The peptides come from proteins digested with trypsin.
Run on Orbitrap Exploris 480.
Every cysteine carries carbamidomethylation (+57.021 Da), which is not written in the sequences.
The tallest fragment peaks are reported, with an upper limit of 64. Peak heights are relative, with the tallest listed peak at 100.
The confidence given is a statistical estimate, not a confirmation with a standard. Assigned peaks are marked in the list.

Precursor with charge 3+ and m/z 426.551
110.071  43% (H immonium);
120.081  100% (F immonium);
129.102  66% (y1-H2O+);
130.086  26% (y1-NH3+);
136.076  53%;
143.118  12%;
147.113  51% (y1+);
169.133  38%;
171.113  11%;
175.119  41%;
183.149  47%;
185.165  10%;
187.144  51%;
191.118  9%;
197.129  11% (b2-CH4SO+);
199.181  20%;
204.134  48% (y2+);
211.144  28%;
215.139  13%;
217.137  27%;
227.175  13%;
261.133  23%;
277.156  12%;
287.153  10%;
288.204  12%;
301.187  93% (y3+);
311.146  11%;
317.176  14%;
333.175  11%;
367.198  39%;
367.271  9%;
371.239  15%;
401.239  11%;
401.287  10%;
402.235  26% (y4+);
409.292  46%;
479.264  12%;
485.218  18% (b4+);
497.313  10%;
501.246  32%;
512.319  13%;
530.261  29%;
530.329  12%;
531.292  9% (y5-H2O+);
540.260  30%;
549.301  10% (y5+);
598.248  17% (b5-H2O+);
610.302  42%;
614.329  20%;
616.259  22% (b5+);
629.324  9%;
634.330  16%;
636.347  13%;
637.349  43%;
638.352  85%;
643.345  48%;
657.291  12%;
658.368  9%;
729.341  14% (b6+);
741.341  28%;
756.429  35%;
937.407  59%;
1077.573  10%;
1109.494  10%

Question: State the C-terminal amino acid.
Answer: It is lysine (K).

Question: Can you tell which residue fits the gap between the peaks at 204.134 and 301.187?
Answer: Subtraction gives 97.053, which matches the residue mass of proline (P) (97.053).

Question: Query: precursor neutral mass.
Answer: 1276.631 Da. Working: subtract the proton mass 1.00728 from the m/z, then multiply by 3.

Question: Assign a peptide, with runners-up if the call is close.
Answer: LM[+15.9949]HSMLFTPGK (prob. 95%)

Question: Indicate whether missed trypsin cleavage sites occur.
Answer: No, none.

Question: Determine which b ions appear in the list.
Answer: b4, b5 and b6.